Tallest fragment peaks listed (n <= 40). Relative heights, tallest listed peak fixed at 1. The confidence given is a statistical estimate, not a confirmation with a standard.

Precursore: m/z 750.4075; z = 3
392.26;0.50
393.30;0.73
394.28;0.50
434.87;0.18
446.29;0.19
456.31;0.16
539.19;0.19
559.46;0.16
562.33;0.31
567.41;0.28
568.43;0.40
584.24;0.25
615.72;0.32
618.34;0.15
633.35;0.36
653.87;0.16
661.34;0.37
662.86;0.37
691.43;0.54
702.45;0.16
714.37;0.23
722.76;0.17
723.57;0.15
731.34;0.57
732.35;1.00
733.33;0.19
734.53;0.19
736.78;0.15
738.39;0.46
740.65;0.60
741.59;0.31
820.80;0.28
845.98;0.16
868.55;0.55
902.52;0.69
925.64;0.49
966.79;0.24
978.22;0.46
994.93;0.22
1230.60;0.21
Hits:
- EEEAQKPSIVAAAGPLVIGQGGK, probability 60%
Annotated peaks: b18++ at 902.52; y9 at 868.55; b14++ at 691.43; y10 at 925.64; b13++ at 662.86; b20++ at 994.93; y5 at 446.29; y9++ at 434.87; b13-H2O++ at 653.87; y6 at 559.46; b17++ at 845.98; b12-H2O++ at 618.34

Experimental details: The sample analysed here came from Bacteroides thetaiotaomicron. Sample details: strain: 3731. The proteins were cleaved with trypsin. MS instrument: LTQ Orbitrap Classic. MS2 resolution: low (0.5 m/z tolerance).